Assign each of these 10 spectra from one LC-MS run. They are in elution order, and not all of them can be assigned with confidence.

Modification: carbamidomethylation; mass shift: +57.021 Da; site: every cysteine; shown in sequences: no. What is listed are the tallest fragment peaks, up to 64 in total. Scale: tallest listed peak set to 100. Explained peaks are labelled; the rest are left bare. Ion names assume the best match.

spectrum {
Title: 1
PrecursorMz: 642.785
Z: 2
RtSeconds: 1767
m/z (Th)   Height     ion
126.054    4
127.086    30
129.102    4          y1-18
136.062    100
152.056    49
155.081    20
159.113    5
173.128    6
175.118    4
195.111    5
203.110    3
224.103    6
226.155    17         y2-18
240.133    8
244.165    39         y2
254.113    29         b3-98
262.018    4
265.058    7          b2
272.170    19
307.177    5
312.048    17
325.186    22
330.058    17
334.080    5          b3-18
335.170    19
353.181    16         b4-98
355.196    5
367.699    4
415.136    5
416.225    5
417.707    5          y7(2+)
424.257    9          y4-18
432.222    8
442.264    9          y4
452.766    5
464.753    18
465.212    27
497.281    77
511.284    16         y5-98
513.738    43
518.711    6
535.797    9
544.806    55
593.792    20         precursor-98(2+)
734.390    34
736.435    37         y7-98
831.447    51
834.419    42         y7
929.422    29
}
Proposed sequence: S[+79.9663]PSVPKS[+79.9663]PTPK (probable, 90%); or S[+79.9663]PSVPKSPT[+79.9663]PK (unlikely, 10%)

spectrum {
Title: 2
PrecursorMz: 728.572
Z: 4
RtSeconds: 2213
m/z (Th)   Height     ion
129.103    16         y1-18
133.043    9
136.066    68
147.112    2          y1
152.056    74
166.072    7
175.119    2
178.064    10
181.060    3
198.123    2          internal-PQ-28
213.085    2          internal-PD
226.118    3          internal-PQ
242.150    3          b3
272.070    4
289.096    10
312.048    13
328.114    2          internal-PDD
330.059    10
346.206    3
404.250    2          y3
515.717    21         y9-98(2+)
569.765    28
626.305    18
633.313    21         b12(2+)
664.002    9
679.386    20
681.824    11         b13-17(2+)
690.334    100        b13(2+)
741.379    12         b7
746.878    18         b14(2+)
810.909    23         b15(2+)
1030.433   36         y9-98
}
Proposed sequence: AGIPQHHPPMAQNLQYPDDS[+79.9663]DDEKK (probable, 90%)

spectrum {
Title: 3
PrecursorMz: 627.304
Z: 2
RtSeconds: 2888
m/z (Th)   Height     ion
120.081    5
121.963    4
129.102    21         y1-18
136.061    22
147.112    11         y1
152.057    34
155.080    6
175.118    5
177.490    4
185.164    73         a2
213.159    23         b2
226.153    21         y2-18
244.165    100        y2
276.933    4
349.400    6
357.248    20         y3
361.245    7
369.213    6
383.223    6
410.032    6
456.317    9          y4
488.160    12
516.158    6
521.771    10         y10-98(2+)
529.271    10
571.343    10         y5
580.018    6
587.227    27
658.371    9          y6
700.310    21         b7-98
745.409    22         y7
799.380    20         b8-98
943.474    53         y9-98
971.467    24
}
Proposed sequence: LVS[+79.9663]ESSDVLPK (confident, 98%)

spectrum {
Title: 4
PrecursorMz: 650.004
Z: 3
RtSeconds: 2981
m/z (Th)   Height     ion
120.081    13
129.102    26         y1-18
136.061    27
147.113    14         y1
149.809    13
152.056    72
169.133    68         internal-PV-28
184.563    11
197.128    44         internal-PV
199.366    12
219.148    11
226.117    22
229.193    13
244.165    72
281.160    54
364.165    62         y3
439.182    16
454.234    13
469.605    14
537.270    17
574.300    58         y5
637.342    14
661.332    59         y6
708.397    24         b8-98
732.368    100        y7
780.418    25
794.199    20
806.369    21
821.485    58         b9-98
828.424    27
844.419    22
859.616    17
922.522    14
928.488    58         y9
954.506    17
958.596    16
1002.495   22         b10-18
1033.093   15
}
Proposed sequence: KGLAS[+79.9663]PTAITPVASPICGK (probable, 85%)

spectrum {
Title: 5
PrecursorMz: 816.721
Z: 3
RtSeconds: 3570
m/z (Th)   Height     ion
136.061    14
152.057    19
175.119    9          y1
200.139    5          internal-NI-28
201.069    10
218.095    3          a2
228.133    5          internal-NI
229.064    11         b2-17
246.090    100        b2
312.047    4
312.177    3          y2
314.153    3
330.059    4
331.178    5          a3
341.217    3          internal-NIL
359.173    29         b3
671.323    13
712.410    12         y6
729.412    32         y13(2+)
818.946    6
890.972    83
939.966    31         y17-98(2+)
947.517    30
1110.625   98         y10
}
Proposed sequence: MNILGS[+79.9663]QS[+79.9663]PLHPSTLSTVIHR (probable, 90%)

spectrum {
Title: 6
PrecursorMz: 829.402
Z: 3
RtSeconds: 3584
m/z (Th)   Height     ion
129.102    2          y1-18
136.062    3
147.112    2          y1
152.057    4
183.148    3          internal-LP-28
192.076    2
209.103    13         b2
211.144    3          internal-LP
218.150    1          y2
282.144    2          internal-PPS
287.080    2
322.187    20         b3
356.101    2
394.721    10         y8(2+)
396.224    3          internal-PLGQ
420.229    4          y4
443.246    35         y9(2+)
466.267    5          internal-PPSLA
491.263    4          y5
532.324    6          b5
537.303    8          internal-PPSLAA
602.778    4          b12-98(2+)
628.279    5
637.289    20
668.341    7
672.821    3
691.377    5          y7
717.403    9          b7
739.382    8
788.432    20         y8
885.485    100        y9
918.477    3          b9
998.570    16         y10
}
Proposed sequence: AHLPLGQSNS[+79.9663]CGSVLPPSLAAMAK (likely, 80%); or AHLPLGQSNSCGS[+79.9663]VLPPSLAAMAK (unlikely, 15%); or AHLPLGQS[+79.9663]NSCGSVLPPSLAAMAK (unlikely, 5%)

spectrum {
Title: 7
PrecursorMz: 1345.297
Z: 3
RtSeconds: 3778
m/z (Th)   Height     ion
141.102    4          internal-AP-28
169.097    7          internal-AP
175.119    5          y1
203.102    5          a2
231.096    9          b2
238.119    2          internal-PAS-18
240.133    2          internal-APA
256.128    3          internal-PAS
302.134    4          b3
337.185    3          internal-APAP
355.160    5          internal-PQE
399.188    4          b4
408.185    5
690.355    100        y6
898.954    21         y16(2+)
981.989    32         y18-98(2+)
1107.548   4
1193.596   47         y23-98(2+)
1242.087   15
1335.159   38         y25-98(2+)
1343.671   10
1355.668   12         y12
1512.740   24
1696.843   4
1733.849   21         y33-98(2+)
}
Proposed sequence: TEAPAPASSTPQEPWPGPTAPS[+79.9663]PTSRPPWAVDPAFAER (probable, 90%)

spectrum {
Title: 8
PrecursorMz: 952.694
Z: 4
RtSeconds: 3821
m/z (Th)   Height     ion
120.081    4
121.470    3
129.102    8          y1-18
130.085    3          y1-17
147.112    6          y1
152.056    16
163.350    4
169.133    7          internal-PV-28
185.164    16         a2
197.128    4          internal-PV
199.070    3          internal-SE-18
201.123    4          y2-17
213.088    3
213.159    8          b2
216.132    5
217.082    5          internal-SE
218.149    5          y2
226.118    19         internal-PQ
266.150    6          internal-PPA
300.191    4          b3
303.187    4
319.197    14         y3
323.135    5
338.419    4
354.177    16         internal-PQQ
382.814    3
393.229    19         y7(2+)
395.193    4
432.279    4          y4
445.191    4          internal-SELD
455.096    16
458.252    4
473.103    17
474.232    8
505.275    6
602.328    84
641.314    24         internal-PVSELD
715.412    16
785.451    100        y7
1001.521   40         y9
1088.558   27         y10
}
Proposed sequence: LVSPPASAAASS[+79.9663]PSSSPS[+79.9663]PQPVSELDLSSEPQQLTAK (unlikely, 10%); or LVSPPASAAASS[+79.9663]PSSS[+79.9663]PSPQPVSELDLSSEPQQLTAK (unlikely, 10%); or LVSPPASAAASSPSSS[+79.9663]PS[+79.9663]PQPVSELDLSSEPQQLTAK (unlikely, 10%)

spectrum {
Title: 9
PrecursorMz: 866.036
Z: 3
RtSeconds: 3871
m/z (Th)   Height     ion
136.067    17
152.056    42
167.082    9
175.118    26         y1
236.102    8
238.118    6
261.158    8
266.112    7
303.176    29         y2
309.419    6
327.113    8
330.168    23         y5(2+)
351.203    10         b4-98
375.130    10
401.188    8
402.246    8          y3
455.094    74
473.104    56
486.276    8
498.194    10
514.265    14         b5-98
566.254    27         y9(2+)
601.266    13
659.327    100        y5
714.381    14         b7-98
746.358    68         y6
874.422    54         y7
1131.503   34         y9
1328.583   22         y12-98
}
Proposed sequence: LS[+79.9663]PAYSLGSLTGAS[+79.9663]PCQSPCVQR (probable, 90%)

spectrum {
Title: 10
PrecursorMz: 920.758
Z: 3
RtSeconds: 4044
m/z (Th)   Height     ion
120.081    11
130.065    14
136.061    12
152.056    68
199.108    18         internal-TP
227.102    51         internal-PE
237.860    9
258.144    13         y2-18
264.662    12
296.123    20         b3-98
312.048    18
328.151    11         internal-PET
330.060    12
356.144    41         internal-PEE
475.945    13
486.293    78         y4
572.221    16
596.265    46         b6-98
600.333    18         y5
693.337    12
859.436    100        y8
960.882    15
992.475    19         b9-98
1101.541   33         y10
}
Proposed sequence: S[+79.9663]PETQAPLWTPEEINQGAMNPLEK (likely, 80%); or SPETQAPLWT[+79.9663]PEEINQGAMNPLEK (unlikely, 5%)

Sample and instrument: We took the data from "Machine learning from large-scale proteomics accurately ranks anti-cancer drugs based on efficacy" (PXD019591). Taxon: Homo sapiens. Proteomic and phosphoproteomic profiling of a panel of AML, esophageal and hepatocellular carcinoma cell lines, each grown in three independent cultures, to train a machine learning model that ranks anti-cancer drugs by efficacy. Runs are basal profiles without drug treatment. The sample: material: cancer cell line. Enzyme: trypsin. Acquired on Q Exactive Plus.